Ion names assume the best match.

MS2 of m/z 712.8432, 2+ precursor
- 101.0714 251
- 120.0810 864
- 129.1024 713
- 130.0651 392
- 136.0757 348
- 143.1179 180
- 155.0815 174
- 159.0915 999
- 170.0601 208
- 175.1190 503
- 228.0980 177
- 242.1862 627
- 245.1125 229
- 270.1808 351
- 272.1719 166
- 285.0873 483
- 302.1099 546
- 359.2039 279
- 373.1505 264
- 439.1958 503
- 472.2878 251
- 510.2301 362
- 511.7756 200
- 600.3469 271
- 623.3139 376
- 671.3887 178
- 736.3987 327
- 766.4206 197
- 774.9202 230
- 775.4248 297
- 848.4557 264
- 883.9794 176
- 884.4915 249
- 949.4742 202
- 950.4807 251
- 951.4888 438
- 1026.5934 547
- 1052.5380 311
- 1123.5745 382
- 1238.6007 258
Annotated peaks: 245.11 y2, 439.20 y4, 510.23 y5, 623.31 y6, 736.40 y7, 951.49 y9, 1052.54 y10, 1238.60 y12, 302.11 b2, 373.15 b3, 101.07 immonium Q, 159.09 immonium W
Peptide call: WDATSQLLAHGPE (99%)
Modifications: none | Molecular formula: C63H93N17O21 | Calculated monoisotopic mass: 1423.6732 Da | Mass error: -0.9 ppm | Explained intensity: 35% | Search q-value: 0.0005 | Peptide ends: one end was not made by the enzyme | Order taken from the database: S5-Q6, H10-G11, P12-E13

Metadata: The sample: organism: Synechococcus; treatment: cyanophage infection. The digestion used trypsin. Acquired on Q Exactive with HCD.